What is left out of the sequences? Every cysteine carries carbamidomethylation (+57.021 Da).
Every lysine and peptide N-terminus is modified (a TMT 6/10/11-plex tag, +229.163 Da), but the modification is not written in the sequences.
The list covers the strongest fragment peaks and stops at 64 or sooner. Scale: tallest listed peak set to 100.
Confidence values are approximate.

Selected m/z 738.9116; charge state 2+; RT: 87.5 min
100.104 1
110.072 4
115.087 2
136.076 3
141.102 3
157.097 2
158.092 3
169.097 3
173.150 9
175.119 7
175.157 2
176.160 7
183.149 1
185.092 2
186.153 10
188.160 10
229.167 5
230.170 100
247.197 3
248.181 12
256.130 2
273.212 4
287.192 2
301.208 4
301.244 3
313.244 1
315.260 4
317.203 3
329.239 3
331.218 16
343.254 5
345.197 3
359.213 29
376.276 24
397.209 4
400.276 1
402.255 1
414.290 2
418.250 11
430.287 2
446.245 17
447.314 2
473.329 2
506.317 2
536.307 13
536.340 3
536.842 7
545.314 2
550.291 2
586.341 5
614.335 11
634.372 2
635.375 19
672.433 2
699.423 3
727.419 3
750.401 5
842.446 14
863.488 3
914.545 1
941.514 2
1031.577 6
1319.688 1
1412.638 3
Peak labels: 376.276 is y1, 536.307 is y2, 635.375 is y3, 750.401 is y4, 863.488 is y5, 1031.577 is y7, 359.213 is b1, 446.245 is b2, 614.335 is b4, 727.419 is b5, 842.446 is b6, 941.514 is b7, 331.218 is a1, 418.250 is a2, 586.341 is a4, 699.423 is a5, 256.130 is internal-SPA, 397.209 is internal-PAID, 230.170 is whole tag
Candidate sequences:
* ESPAIDVCK 99%
PTMs: only the fixed ones | Elemental formula: C58[13C]8H111N13[15N]2O20S | Calculated monoisotopic mass: 1475.8060 Da | Mass error: +1.8 ppm | Share of listed intensity explained: 64% | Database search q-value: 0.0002 | Precursor neutral mass: 1475.809 Da | Order not shown by the fragments: P3-A4

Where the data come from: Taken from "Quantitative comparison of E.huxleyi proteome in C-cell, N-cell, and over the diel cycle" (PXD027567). Sample: Emiliania huxleyi. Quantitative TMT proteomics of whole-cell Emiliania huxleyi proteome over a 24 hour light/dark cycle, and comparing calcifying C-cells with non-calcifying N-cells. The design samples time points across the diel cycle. The peptides result from digestion with trypsin. Instrument and fragmentation method: Q Exactive HF, HCD.